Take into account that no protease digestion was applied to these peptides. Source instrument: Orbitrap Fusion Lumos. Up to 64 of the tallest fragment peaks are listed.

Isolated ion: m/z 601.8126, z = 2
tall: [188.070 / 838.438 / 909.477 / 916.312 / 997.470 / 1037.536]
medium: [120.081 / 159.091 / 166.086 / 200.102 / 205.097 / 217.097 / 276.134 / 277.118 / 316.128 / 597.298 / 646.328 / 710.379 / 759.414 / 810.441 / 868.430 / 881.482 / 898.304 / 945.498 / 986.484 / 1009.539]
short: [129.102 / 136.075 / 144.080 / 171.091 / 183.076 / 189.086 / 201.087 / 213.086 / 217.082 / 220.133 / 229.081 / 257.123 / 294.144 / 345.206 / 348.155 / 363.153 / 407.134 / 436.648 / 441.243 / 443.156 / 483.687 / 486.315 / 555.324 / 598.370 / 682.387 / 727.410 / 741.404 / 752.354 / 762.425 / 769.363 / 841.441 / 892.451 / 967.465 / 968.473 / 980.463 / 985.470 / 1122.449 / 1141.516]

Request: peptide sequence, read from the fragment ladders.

Neutral mass 1201.611 Da (precursor m/z 601.8126, 2+).

y ladder, starting at 19.018 for water plus a proton, read from the C-terminus:
y1 166.086: +147.068 = F
y2 294.144: +128.058 = Q
y? 762.425: +468.281 = residues left unassigned
What remains between the final y ion and the whole peptide (MH+)? 440.19 = residues left unassigned

b fragments, read from the N-terminus, starting with one proton (1.007):
b? 597.298: +596.291 = residues left unassigned
b? 710.379: +113.081 = L/I
b? 838.438: +128.059 = Q
b? 909.477: +71.039 = A
b? 1037.536: +128.059 = Q
End of the b ladder to MH+ - H2O: 147.07 = F

Between the cleavages of b 597.298 and y 762.425, by the precursor mass: 156.10 = R

Reading, N- to C-terminus: [gap 440.19]RLQAQF (unresolved stretches are given as masses). L = Leu or Ile.

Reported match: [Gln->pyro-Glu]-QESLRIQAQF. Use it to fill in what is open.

Gap 440.19 -> [Gln->pyro-Glu]-QESL (440.191)
Its calculated mass is 1201.609 Da, and the precursor gives 1201.611.

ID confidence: 0.99
Interpreted peaks:
| m/z | ion |
|---|---|
| 838.438 | b7+ |
| 909.477 | b8+ |
| 1037.536 | b9+ |
| 710.379 | b6+ |
| 597.298 | b5+ |
| 166.086 | y1+ |
| 881.482 | a8+ |
| 120.081 | immonium F |
| 277.118 | y2-NH3+ |
| 200.102 | internal QA |
| 1009.539 | a9+ |
| 276.134 | y2-H2O+ |
| 810.441 | a7+ |
| 682.387 | a6+ |
| 294.144 | y2+ |
| 348.155 | y3-NH3+ |
| 189.086 | internal ES-CO |
| 892.451 | b8-NH3+ |
| 217.082 | internal ES |
| 441.243 | internal IQAQ |
| 762.425 | y6+ |
| 213.086 | a2+ |